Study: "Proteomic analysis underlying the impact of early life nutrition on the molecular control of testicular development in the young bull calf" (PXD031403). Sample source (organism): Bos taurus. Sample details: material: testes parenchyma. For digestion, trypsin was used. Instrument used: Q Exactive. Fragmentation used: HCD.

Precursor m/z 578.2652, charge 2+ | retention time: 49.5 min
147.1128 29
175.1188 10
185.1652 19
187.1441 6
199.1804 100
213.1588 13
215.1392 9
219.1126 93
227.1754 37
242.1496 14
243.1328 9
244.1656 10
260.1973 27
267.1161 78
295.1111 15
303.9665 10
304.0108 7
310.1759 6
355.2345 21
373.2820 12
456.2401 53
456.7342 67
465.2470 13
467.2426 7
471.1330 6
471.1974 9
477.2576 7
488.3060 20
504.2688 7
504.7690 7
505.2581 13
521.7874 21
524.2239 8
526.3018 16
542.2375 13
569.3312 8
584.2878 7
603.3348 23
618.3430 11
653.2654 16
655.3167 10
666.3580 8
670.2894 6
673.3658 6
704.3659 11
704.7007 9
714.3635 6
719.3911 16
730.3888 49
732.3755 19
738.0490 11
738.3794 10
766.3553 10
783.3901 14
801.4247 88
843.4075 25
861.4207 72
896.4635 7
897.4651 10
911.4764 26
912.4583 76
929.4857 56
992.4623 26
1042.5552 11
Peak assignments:
147.1128,y1
260.1973,y2
267.1161,a2
295.1111,b2
373.2820,y3
488.3060,y4
603.3348,y5
714.3635,y6-H2O
732.3755,y6
843.4075,y7-H2O
861.4207,y7
992.4623,y8
Potential peptides:
* YMEEN(+0.98)DLLK, probability 99%
Precursor error: -0.6 ppm
Matched intensity: 25%
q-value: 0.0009
Species: Bos taurus
Neutral mass: 1154.516 Da